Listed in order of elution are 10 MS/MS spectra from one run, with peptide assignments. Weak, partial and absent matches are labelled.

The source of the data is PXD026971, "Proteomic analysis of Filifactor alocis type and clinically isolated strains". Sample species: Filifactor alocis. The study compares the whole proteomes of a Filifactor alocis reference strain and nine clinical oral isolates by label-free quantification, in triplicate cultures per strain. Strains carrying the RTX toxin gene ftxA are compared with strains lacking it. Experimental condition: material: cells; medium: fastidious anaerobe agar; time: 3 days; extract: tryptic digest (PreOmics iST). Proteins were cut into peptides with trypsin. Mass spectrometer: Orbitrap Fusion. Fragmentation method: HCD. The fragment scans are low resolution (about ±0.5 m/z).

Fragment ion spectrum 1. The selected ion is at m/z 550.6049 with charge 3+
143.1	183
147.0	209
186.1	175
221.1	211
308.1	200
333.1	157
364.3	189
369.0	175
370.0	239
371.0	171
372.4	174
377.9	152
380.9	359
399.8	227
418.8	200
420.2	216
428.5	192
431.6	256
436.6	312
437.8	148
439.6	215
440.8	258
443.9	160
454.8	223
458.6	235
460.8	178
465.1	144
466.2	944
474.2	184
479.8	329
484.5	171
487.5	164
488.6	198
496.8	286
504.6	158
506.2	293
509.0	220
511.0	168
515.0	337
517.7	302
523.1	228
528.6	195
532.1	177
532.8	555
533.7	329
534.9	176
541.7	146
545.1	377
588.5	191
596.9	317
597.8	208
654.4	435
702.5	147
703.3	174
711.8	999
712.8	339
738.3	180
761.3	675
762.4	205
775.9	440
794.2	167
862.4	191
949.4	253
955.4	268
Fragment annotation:
711.8  y(12)²⁺
761.3  y(6)
775.9  y(13)²⁺
654.4  y(11)²⁺
545.1  y(4)
479.8  b(9)-H2O²⁺
596.9  y(10)²⁺
517.7  y(13)³⁺
431.6  y(7)²⁺
949.4  y(8)
147.0  y(1)
762.4  y(6) M+1
488.6  b(9)²⁺
862.4  y(7)
532.1  y(9)²⁺
Possible identities:
#1 VKDN(+0.98)ENSTSEEIRK (70%)
#2 VKDNEN(+0.98)STSEEIRK (25%)

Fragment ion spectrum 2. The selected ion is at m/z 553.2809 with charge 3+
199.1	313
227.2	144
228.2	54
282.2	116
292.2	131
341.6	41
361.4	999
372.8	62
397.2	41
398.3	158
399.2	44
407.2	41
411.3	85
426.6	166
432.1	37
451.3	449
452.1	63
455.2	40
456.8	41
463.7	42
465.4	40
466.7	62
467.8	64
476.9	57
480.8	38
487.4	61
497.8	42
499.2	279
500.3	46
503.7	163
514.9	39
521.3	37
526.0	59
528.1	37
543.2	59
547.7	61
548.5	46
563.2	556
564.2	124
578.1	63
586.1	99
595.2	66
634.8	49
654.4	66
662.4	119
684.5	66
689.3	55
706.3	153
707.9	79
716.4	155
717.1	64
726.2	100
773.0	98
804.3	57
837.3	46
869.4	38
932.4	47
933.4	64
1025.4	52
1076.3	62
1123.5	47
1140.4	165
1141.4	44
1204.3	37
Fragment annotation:
563.2  y(5)
199.1  a(2)
1140.4  y(10)
716.4  y(12)²⁺
706.3  b(12)²⁺
227.2  b(2)
564.2  y(5) M+1
662.4  a(6)
282.2  y(5)²⁺
726.2  y(6)
773.0  y(13)²⁺
466.7  b(8)²⁺
804.3  b(7)
1025.4  y(9)
634.8  y(11)²⁺
932.4  b(8)
1141.4  y(10) M+1
Possible identities:
#1 ILYKN(+0.98)GNQYPM(+15.99)ATK (65%)
#2 ILYKNGN(+0.98)QYPM(+15.99)ATK (30%)

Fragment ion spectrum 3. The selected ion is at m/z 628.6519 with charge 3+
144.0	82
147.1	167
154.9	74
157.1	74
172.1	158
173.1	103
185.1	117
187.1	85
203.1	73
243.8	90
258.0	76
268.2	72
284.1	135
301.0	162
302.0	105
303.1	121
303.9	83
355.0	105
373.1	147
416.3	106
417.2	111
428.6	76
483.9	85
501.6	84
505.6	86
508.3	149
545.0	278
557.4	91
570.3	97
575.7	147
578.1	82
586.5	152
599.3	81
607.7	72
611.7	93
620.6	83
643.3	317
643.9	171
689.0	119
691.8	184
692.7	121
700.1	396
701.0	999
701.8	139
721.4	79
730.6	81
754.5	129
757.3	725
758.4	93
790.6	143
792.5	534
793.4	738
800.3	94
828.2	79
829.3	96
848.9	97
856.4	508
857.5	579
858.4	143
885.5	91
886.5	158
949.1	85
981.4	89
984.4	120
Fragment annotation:
757.3  y(14)²⁺
792.5  y(15)²⁺
856.4  y(8)
700.1  y(13)²⁺
643.3  y(12)²⁺
147.1  y(1)
301.0  b(3)
172.1  b(2)
284.1  b(3)-NH3
303.1  y(3)
984.4  y(9)
416.3  y(4)
355.0  b(4)-NH3
885.5  y(17)²⁺
557.4  y(10)²⁺
144.0  a(2)
599.3  b(6)
428.6  y(8)²⁺
154.9  b(2)-NH3
Possible identities:
#1 NGEAINN(+0.98)GEKPVDELGVK (75%)
#2 NGEAIN(+0.98)NGEKPVDELGVK (5%)

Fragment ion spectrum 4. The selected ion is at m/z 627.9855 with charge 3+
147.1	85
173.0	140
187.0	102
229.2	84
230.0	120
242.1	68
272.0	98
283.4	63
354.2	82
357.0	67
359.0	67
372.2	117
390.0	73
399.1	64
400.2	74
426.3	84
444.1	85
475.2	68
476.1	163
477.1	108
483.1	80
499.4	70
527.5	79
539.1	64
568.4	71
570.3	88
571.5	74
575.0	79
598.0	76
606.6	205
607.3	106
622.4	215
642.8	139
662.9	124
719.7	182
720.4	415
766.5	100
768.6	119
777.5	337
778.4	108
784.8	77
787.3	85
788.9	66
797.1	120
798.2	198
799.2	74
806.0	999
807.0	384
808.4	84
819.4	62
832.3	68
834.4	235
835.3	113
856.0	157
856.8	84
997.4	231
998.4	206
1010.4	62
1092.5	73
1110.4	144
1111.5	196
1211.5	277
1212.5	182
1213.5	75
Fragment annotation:
806.0  y(15)²⁺
720.4  y(6)
777.5  y(14)²⁺
1211.5  y(10)
834.4  y(7)
997.4  y(8)
606.6  y(10)²⁺
719.7  y(13)²⁺
1212.5  y(10) M+1
476.1  y(4)
1110.4  y(9)
173.0  b(2)
662.9  y(11)²⁺
797.1  y(15)-H2O²⁺
372.2  y(3)-NH3
835.3  y(7) M+1
272.0  b(3)
444.1  b(5)
147.1  y(1)
483.1  b(6)-H2O
1092.5  y(9)-H2O
499.4  y(8)²⁺
Possible identities:
#1 GDVGN(+0.98)GGLTLYNMLSNKK (90%)
Modifications: deamidation on N5 | Precursor mass error: +2.4 ppm | Backbone bonds with an ion: 12 of 17

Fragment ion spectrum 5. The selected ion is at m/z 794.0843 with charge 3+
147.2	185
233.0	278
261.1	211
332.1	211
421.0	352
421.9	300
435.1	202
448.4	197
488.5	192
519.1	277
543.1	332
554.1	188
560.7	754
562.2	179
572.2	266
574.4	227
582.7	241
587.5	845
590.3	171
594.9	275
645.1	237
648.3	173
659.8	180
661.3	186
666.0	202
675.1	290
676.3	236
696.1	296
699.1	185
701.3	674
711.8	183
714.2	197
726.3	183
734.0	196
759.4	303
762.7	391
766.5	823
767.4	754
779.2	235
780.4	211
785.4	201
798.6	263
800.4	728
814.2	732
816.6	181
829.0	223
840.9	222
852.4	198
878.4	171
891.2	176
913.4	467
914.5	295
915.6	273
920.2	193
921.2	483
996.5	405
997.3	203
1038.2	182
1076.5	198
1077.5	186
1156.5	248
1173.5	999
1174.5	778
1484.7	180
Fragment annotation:
1173.5  y(10)
587.5  y(10)²⁺
1174.5  y(10) M+1
560.7  b(11)²⁺
800.4  y(7)
701.3  y(6)
913.4  y(8)
421.0  b(4)
914.5  y(8) M+1
1156.5  y(10)-NH3
779.2  b(7)
332.1  b(3)-H2O
1076.5  y(9)
1484.7  y(14)-H2O
659.8  y(12)²⁺
648.3  b(6)
878.4  b(8)
Possible identities:
#1 VSYAINMVANGSPYIVQNQALK (99%)
Modifications: none | Precursor mass error: +2.3 ppm | Backbone bonds with an ion: 11 of 21

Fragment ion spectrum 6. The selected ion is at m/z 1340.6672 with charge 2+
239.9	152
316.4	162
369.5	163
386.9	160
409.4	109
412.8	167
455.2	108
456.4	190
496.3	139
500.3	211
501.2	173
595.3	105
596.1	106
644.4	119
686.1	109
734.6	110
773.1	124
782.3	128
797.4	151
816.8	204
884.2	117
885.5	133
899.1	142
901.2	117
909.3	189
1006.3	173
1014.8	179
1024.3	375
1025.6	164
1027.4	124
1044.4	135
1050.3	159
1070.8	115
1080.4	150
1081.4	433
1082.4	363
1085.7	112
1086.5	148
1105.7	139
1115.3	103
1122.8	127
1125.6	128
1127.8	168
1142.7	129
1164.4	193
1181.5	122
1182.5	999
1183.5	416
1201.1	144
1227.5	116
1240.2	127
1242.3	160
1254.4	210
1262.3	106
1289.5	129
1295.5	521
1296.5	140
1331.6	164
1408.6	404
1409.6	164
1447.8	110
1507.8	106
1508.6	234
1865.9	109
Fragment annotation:
1182.5  y(11)
1295.5  y(12)
1081.4  y(10)
1183.5  y(11) M+1
1408.6  y(13)
1024.3  y(9)
1082.4  y(10) M+1
500.3  b(5)
1164.4  y(11)-H2O
909.3  y(8)
1006.3  y(9)-H2O
1331.6  p-H2O²⁺
1409.6  y(13) M+1
1296.5  y(12) M+1
496.3  y(4)
1044.4  b(10)
1125.6  y(21)-H2O²⁺
1027.4  b(10)-NH3
1227.5  y(23)²⁺
1865.9  y(17)
1507.8  y(14)
595.3  b(6)-H2O
Possible identities:
#1 LIEGSISDNDEVLITGN(+0.98)GENLSYVK (95%)
Modifications: deamidation on N17 | Precursor mass error: +2.7 ppm | Backbone bonds with an ion: 12 of 24

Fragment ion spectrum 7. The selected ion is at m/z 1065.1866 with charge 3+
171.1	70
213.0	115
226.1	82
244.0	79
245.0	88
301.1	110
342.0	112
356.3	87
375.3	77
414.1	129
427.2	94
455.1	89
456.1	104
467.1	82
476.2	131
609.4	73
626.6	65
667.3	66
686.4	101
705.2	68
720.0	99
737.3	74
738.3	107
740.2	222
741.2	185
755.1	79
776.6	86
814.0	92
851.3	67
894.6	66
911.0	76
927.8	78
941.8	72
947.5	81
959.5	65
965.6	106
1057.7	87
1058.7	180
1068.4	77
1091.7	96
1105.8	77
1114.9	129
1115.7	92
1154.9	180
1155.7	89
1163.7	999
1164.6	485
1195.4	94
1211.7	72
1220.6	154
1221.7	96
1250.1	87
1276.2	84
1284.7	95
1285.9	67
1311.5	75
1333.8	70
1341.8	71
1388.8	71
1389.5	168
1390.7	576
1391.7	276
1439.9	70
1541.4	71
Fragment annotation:
1163.7  y(20)²⁺
1390.7  y(24)²⁺
476.2  y(4)
1114.9  y(19)²⁺ or b(20)²⁺
414.1  b(4)
738.3  b(7)-NH3
686.4  y(17)³⁺
720.0  y(12)²⁺
1284.7  y(22)²⁺
1195.4  y(10)
814.0  y(21)³⁺
245.0  y(2)-NH3
1057.7  y(18)²⁺
244.0  y(2)-H2O
375.3  y(3)
737.3  b(7)-H2O
171.1  b(2)
851.3  b(8)-NH3
Possible identities:
#1 LGENPDELPN(+0.98)GYLIDNKDETQFTLTLDK (85%)
Modifications: deamidation on N10 | Precursor mass error: +0.9 ppm | Backbone bonds with an ion: 11 of 27

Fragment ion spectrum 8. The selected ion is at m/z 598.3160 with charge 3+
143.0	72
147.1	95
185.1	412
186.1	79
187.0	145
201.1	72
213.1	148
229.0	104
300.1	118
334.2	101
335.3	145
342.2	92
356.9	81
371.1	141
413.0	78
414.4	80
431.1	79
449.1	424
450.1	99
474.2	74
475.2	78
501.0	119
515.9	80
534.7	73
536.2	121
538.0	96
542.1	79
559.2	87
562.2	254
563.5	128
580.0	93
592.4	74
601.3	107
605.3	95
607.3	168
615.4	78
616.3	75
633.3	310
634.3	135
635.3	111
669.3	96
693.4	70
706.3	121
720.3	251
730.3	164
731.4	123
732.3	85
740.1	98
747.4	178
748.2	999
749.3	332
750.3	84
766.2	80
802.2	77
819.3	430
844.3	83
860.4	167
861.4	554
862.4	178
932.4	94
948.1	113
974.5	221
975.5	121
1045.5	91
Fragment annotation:
748.2  b(7) or y(7)
861.4  y(8)
819.3  b(8)
449.1  y(4)
185.1  a(2)
633.3  y(6)
562.2  y(5)
720.3  a(7)
974.5  y(9)
862.4  y(8) M+1
607.3  b(12)-H2O²⁺
213.1  b(2)
335.3  y(3)
634.3  y(6) M+1
975.5  y(9) M+1
300.1  a(3)
601.3  b(6)
450.1  y(4) M+1
147.1  y(1)
932.4  b(9)
1045.5  y(10) or b(10)
615.4  y(6)-H2O
592.4  p-H2O³⁺
Possible identities:
#1 VIDASDFAIIN(+0.98)AINSTK (55%)
#2 VIDASDFAIINAIN(+0.98)STK (35%)

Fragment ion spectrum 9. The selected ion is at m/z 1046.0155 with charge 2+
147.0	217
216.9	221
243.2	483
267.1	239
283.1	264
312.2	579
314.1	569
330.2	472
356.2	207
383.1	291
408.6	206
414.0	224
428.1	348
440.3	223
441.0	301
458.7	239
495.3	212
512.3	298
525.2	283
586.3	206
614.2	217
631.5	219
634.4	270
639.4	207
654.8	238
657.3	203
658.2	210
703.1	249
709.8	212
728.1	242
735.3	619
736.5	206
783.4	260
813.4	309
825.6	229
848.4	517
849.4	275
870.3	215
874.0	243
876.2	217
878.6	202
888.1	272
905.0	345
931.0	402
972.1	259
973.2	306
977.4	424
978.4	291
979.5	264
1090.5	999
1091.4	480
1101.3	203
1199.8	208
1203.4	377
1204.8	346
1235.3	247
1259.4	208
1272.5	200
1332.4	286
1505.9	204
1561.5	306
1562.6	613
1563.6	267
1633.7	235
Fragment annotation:
1090.5  y(9)
735.3  y(6)
312.2  b(3)-H2O
848.4  y(7)
1091.4  y(9) M+1
330.2  b(3)
977.4  y(8)
1203.4  y(10)
1561.5  y(14)
441.0  b(4)-H2O
512.3  b(5)-H2O
978.4  y(8) M+1
1332.4  y(11)
849.4  y(7) M+1
888.1  b(9)
634.4  y(5)
216.9  b(2)
147.0  y(1)
870.3  b(9)-H2O
Possible identities:
#1 ESLEAGGN(+0.98)EIIELTMDQLK (90%)
Modifications: deamidation on N8 | Precursor mass error: +3.6 ppm | Backbone bonds with an ion: 11 of 18

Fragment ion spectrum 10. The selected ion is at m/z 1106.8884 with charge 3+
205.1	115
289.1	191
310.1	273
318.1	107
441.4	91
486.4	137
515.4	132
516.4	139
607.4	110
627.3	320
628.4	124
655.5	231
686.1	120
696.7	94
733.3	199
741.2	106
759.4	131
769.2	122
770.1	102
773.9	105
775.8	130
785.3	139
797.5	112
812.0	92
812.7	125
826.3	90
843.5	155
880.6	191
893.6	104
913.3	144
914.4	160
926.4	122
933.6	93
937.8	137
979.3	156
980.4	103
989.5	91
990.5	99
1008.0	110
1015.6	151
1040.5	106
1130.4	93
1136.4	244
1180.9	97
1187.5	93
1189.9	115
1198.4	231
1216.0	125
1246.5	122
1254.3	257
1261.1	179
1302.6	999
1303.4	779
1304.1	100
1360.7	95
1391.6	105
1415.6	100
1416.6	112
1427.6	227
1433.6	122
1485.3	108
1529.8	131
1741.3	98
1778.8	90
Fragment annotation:
1302.6  y(14)
627.3  b(6)
1198.4  y(25)²⁺
914.4  y(10)
843.5  y(9)
1015.6  y(11)
1529.8  y(16)
628.4  b(6) M+1
205.1  b(2)
318.1  b(3)
1415.6  y(15)
1130.4  y(12)
Possible identities:
#1 GFIPIVSPIGSDGQGNSYNIN(+0.98)GDTAAGELAAALK (90%)
Modifications: deamidation on N21 | Precursor mass error: +0.5 ppm | Backbone bonds with an ion: 11 of 33